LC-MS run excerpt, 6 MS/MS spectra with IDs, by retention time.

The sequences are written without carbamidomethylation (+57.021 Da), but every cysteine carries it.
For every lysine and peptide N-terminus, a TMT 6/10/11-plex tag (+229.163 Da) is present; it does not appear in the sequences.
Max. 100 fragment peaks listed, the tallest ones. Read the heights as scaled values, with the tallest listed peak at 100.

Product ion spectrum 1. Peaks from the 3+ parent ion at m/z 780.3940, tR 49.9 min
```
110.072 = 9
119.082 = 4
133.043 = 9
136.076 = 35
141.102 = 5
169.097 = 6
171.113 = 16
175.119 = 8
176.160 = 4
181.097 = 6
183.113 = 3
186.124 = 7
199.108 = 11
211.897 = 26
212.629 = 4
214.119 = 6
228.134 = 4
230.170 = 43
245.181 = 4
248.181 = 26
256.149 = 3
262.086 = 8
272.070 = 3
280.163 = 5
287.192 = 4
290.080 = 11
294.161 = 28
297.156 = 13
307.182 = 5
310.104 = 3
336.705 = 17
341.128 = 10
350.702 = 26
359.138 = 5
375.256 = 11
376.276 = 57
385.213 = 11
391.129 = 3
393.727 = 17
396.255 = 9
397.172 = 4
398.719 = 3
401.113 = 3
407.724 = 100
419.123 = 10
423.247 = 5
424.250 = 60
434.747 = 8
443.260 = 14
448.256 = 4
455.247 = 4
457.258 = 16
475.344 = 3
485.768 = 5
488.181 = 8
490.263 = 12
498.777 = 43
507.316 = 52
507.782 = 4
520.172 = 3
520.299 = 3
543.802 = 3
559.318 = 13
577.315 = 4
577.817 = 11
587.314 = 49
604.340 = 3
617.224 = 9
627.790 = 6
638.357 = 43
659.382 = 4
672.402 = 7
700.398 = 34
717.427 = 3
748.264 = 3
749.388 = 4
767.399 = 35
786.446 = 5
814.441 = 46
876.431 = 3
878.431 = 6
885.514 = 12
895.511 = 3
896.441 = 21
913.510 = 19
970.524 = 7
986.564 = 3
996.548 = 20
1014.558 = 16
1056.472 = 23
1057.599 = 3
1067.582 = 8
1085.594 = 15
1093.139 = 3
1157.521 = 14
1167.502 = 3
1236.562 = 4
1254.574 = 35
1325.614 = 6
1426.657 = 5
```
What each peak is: 376.28 y1 +K, 507.32 y2 +M, 638.36 y3 +M, 767.40 y4 +E, 896.44 y5 +E, 1056.47 y6 +C, 1157.52 y7 +T, 1254.57 y8 +P, 627.79 y8^2+, 1325.61 y9 +A, 1426.66 y10 +T, 287.19 b1 +G, 424.25 b2 +H, 212.63 b2^2+, 587.31 b3 +Y, 294.16 b3^2+, 700.40 b4 +L, 350.70 b4^2+, 814.44 b5 +N, 407.72 b5^2+, 913.51 b6 +V, 457.26 b6^2+, 1014.56 b7 +T, 507.78 b7^2+, 1085.59 b8 +A, 749.39 y4-H2O, 878.43 y5-H2O, 1236.56 y8-H2O, 398.72 b5-H2O^2+, 448.26 b6-H2O^2+, 996.55 b7-H2O, 498.78 b7-H2O^2+, 1067.58 b8-H2O, 396.26 a2, 559.32 a3, 672.40 a4, 786.45 a5, 885.51 a6, 986.56 a7, 1057.60 a8, 141.10 int AP-CO, 169.10 int AP, 171.11 int PT-CO, 181.10 int PT-H2O, 186.12 int NV-CO, 199.11 int PT, 214.12 int NV, 228.13 int LN, 262.09 int TC, 272.07 int CE-H2O, 290.08 int CE, 341.13 int PTC-H2O, 359.14 int PTC, 391.13 int TCE, 401.11 int CEE-H2O, 419.12 int CEE, 488.18 int PTCE, 490.26 int YLNV, 520.17 int TCEE, 617.22 int PTCEE, 748.26 int PTCEEM, 110.07 Imm-H, 133.04 Imm-C(cam), 136.08 Imm-Y, 230.17 tag ion
Top hit: GHYLNVTAPTCEEMMK, probability 99%
Modified residues: only the fixed ones
Calculated monoisotopic mass: 2338.1525 Da
Bond coverage: 15 of 15
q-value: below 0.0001
Protein's organism: Synechococcus elongatus

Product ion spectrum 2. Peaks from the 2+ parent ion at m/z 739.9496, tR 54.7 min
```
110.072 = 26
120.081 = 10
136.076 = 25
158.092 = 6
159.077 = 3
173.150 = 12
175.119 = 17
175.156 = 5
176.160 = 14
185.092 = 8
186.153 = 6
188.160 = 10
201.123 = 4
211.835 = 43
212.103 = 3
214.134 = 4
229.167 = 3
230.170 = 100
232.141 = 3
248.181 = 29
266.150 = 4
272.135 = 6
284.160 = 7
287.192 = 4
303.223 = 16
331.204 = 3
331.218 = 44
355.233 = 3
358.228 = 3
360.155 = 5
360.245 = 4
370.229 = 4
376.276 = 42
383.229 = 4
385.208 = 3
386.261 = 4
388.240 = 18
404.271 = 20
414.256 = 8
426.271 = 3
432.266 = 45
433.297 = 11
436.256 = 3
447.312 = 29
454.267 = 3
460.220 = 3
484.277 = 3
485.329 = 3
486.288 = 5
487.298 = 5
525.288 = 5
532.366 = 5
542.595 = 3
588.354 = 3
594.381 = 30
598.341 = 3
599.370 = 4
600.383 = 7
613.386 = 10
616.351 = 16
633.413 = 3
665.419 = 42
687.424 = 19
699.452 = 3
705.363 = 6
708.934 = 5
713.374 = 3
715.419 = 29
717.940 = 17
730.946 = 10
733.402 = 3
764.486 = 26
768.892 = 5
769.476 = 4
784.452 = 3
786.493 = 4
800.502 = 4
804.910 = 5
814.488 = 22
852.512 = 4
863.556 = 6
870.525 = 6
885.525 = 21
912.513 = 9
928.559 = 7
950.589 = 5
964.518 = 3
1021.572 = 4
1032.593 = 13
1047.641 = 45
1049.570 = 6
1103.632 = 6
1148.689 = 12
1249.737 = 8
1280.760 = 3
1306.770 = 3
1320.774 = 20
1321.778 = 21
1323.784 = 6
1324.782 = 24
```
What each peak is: 376.28 y1 +K, 447.31 y2 +A, 594.38 y3 +F, 665.42 y4 +A, 764.49 y5 +V, 863.56 y6 +V, 950.59 y7 +S, 1047.64 y8 +P, 1148.69 y9 +T, 331.22 b1 +T, 432.27 b2 +T, 616.35 b4 +PS, 715.42 b5 +V, 814.49 b6 +V, 885.53 b7 +A, 1032.59 b8 +F, 1103.63 b9 +A, 414.26 b2-H2O, 598.34 b4-H2O, 303.22 a1, 404.27 a2, 588.35 a4, 687.42 a5, 786.49 a6, 730.95 precursor-H2O^2+, 185.09 int PS, 266.15 int PSV-H2O, 284.16 int PSV, 383.23 int PSVV, 385.21 int TPSV, 454.27 int PSVVA, 120.08 Imm-F, 230.17 tag ion
Top hit: TTPSVVAFAK, probability 99%
Modified residues: only the fixed ones
Calculated monoisotopic mass: 1477.8910 Da
Bond coverage: 9 of 9
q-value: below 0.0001
Probable second peptide in the scan: QQLQGQHPFDQAQYQGATVLVVNR, 4+, precursor 739.39. Ions: 175.12 y1, 486.29 b2, 487.30 y4, 599.37 b3, 600.38 y5, 699.45 y6, 784.45 b5, 800.50 y7, 912.51 b6, 928.56 y9, 1049.57 b7

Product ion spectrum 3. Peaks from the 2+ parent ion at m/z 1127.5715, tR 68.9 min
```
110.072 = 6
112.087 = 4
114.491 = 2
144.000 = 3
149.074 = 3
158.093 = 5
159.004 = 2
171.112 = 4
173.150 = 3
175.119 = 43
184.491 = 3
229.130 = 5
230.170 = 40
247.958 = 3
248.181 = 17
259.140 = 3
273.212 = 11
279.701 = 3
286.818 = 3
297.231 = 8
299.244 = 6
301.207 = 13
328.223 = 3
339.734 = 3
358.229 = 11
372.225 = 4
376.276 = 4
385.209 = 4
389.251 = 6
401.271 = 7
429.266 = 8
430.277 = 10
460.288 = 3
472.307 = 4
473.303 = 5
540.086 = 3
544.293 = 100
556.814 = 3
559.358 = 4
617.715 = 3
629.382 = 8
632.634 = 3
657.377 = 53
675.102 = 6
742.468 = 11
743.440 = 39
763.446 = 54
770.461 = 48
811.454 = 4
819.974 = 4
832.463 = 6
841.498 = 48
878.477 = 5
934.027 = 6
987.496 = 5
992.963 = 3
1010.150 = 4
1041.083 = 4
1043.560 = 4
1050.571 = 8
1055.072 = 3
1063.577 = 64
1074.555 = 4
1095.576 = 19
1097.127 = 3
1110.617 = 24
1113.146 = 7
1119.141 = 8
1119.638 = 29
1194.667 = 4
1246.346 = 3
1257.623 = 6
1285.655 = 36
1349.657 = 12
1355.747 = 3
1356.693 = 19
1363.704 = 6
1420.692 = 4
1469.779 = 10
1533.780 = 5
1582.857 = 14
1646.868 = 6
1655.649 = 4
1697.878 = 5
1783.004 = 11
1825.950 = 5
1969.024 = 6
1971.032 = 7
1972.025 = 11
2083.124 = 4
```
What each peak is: 175.12 y1 +R, 389.25 y3 +TI, 460.29 y4 +A, 559.36 y5 +V, 763.45 y7 +GF, 878.48 y8 +D, 301.21 b1 +A, 358.23 b2 +G, 429.27 b3 +A, 544.29 b4 +D, 657.38 b5 +I, 770.46 b6 +I, 841.50 b7 +A, 158.09 y1-NH3, 372.23 y3-NH3, 1349.66 y13-CH4SO, 1420.69 y14-CH4SO, 1533.78 y15-CH4SO, 1646.87 y16-CH4SO, 273.21 a1, 401.27 a3, 629.38 a5, 742.47 a6, 1095.58 precursor-CH4SO^2+, 171.11 int VA, 112.09 Imm-R-NH3, 230.17 tag ion
Top hit: AGADIIAPSGM[Oxidation]M[Oxidation]DGFVATIR, probability 99%
Modified residues: oxidation on M11 and oxidation on M12
Calculated monoisotopic mass: 2253.1336 Da
Bond coverage: 13 of 19
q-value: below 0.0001
Protein's organism: Synechococcus elongatus

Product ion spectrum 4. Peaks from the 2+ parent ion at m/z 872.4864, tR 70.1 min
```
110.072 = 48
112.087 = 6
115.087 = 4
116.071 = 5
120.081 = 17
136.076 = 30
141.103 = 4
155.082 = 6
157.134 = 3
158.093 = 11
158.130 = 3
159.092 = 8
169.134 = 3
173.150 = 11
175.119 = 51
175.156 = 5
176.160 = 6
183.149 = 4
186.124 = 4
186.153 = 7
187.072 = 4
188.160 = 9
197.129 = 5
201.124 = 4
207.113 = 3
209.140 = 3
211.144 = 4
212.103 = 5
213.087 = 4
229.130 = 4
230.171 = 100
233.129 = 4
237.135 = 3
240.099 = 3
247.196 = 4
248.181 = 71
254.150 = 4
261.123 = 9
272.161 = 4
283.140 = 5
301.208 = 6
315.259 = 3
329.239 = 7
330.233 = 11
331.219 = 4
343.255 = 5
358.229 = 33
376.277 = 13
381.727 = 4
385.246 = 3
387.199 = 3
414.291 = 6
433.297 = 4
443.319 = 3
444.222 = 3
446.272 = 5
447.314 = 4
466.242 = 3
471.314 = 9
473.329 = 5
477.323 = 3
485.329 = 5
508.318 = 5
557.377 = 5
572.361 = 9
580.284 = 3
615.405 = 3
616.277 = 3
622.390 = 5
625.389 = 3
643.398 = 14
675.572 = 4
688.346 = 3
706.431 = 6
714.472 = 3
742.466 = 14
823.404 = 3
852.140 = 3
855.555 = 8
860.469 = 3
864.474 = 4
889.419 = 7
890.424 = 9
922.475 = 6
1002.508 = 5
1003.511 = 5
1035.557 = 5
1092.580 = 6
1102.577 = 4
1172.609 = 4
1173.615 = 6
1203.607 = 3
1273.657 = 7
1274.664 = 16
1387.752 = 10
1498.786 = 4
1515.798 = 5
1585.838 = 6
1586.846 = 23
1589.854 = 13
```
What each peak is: 175.12 y1 +R, 466.24 y4 +GYA, 889.42 y7 +PYY, 1002.51 y8 +L, 1172.61 y10 +AV, 1273.66 y11 +T, 358.23 b1 +Q, 471.31 b2 +I, 572.36 b3 +T, 643.40 b4 +A, 742.47 b5 +V, 855.56 b6 +L, 158.09 y1-NH3, 229.13 y2-NH3, 625.39 b4-H2O, 330.23 a1, 443.32 a2, 615.41 a4, 714.47 a5, 254.15 int TAV-H2O, 272.16 int TAV, 385.25 int ITAV, 112.09 Imm-R-NH3, 136.08 Imm-Y, 230.17 tag ion, 1003.51 y8 iso1
Top hit: QITAVLPYYGYAR, probability 99%
Modified residues: only the fixed ones
Calculated monoisotopic mass: 1742.9558 Da
Bond coverage: 8 of 12
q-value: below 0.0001

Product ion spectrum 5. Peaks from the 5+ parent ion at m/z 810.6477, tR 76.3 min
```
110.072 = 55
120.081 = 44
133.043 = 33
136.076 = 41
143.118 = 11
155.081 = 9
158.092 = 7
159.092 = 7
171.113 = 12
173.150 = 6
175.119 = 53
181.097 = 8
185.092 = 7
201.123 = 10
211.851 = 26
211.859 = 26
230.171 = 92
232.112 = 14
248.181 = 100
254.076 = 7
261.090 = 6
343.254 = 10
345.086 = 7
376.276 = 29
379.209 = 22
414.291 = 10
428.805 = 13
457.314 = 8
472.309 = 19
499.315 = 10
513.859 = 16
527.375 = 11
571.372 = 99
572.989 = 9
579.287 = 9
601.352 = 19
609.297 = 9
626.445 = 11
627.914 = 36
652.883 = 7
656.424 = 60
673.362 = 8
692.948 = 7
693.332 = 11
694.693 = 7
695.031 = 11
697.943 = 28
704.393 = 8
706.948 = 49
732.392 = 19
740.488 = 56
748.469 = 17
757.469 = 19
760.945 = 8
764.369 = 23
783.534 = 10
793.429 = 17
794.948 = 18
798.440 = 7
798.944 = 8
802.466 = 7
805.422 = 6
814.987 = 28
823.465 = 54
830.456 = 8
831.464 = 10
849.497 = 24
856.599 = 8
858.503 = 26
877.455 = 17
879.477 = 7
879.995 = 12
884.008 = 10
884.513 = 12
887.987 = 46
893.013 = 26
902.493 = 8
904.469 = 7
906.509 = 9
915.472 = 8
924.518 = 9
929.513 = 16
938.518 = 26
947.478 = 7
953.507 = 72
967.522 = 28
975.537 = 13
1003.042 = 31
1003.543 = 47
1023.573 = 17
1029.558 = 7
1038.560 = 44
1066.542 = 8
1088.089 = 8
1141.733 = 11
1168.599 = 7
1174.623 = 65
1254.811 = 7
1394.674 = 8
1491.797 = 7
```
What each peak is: 175.12 y1 +R, 379.21 y3 +GF, 579.29 y5 +AE, 693.33 y6 +N, 764.37 y7 +A, 877.46 y8 +I, 1174.62 y11 +PTV, 794.95 y13^2+ +GK, 823.47 y14^2+ +G, 887.99 y15^2+ +E, 953.51 y16^2+ +M, 1003.04 y17^2+ +V, 1038.56 y18^2+ +A, 1088.09 y19^2+ +V, 856.60 b4, 428.81 b4^2+, 457.31 b5^2+ +G, 513.86 b6^2+ +I, 1141.73 b7 +D, 571.37 b7^2+, 1254.81 b8 +L, 627.91 b8^2+, 656.42 b9^2+ +G, 706.95 b10^2+ +T, 757.47 b11^2+ +T, 158.09 y1-NH3, 879.48 y15-NH3^2+, 1029.56 y18-H2O^2+, 697.94 b10-H2O^2+, 748.47 b11-H2O^2+, 849.50 b13-NH3^2+, 929.51 b14-NH3^2+, 143.12 int GI-CO, 171.11 int GI, 201.12 int TV, 261.09 int ME, 472.31 int GGK, 601.35 int EGGK, 120.08 Imm-F, 133.04 Imm-C(cam), 230.17 tag ion, 1003.54 y17^2+ iso1
Top hit: AKVVGIDLGTTNSCVAVMEGGKPTVIANAEGFR, probability 99%
Modified residues: only the fixed ones
Calculated monoisotopic mass: 4048.2058 Da
Bond coverage: 22 of 32
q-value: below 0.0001

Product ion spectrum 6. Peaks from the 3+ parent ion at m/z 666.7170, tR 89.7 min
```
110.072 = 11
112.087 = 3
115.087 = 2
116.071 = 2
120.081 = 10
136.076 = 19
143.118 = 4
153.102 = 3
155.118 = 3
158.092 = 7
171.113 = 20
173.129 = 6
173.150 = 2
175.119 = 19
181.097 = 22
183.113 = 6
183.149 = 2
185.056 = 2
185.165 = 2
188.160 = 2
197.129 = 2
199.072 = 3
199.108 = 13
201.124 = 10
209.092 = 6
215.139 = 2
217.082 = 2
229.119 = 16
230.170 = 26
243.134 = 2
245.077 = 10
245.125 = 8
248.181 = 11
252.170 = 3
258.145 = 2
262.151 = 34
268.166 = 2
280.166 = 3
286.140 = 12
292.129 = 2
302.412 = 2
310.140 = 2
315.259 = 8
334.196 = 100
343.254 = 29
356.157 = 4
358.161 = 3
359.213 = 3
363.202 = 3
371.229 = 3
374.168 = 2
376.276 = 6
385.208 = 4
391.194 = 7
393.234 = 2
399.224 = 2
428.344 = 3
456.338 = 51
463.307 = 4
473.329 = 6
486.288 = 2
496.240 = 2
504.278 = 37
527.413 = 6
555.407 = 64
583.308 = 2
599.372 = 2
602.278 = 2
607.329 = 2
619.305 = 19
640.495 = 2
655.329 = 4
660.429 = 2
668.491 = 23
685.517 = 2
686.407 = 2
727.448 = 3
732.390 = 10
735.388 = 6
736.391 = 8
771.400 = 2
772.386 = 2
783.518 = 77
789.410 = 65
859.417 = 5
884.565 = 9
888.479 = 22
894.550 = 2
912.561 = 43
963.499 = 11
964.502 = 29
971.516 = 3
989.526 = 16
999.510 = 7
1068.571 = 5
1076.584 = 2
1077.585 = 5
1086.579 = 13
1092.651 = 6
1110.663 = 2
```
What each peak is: 175.12 y1 +R, 262.15 y2 +S, 391.19 y3 +E, 504.28 y4 +I, 619.31 y5 +D, 732.39 y6 +L, 789.41 y7 +G, 888.48 y8 +V, 989.53 y9 +T, 1086.58 y10 +P, 343.25 b1 +L, 456.34 b2 +L, 555.41 b3 +V, 668.49 b4 +L, 783.52 b5 +D, 912.56 b6 +E, 1110.66 b8 +PT, 158.09 y1-NH3, 245.13 y2-NH3, 374.17 y3-NH3, 602.28 y5-NH3, 771.40 y7-H2O, 772.39 y7-NH3, 971.52 y9-H2O, 1068.57 y10-H2O, 894.55 b6-H2O, 1092.65 b8-H2O, 315.26 a1, 428.34 a2, 527.41 a3, 640.50 a4, 884.57 a6, 143.12 int GL-CO, 171.11 int GL, 173.13 int TV-CO, 181.10 int PT-H2O, 183.11 int TV-H2O, 199.07 int ES-H2O, 199.11 int PT, 201.12 int TV, 215.14 int IE-CO, 217.08 int ES, 229.12 int LD, 243.13 int IE, 245.08 int DE, 258.15 int TVG, 286.14 int GLD, 358.16 int LDE, 371.23 int TVGL, 385.21 int VGLD, 399.22 int GLDI, 583.31 int PTVGLD, 112.09 Imm-R-NH3, 230.17 tag ion
Top hit: LLVLDEPTVGLDIESR, probability 99%
Modified residues: only the fixed ones
Calculated monoisotopic mass: 1997.1248 Da
Bond coverage: 15 of 15
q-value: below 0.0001
Protein's organism: Synechococcus elongatus

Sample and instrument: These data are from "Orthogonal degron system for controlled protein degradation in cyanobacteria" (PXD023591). In terms of species, the sample is from Synechococcus elongatus PCC 7942 = FACHB-805. Sample details: strain: PCC 7942; method: TMT labelling, nanoLC-MS/MS Q Exactive HF-X, HCD DDA; mixed conditions: uninduced, 2 h induced, 4 h induced degron system (3 replicates each). Digestion: trypsin.